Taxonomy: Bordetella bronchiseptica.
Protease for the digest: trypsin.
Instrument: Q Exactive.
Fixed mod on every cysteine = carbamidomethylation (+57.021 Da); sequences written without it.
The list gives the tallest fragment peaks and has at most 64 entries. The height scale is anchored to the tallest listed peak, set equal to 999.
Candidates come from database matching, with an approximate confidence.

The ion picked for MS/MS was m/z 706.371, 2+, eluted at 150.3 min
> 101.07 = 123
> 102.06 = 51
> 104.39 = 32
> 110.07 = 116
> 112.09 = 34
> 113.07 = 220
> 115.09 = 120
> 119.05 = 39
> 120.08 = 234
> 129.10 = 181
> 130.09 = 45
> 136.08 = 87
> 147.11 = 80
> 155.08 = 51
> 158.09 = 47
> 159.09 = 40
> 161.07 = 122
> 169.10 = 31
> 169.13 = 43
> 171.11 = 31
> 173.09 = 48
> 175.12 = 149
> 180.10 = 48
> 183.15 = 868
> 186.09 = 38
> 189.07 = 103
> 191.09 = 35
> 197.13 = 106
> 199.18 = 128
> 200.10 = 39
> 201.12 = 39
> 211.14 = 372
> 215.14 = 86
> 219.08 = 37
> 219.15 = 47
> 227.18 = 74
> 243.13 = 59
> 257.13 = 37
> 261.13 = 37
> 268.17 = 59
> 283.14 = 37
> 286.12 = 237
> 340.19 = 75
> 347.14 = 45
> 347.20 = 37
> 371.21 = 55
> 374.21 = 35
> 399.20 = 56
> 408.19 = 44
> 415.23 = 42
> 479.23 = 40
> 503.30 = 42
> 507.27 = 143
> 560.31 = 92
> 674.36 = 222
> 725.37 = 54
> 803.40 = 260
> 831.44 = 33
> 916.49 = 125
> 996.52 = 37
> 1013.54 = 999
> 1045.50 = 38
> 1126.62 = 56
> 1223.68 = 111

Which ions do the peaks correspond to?
102.06	E immonium
112.09	R-NH3 immonium
155.08	AT-H2O internal
158.09	y1-NH3+
161.07	a2+
171.11	VA internal
173.09	AT internal
175.12	y1+
183.15	PL-CO internal
189.07	b2+
211.14	PL internal
215.14	LE-CO internal
243.13	LE internal
286.12	b3+
340.19	PLE internal
347.20	y3+
503.30	y5+
507.27	y10++
560.31	y6+
674.36	y7+
803.40	y8+
916.49	y9+
996.52	y10-NH3+
1013.54	y10+
1126.62	y11+
1223.68	y12+

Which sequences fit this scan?
GMPLPLENGGVATR
Match probability: 99%

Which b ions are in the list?
b2 and b3.

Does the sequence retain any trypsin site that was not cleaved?
Missed sites: 0.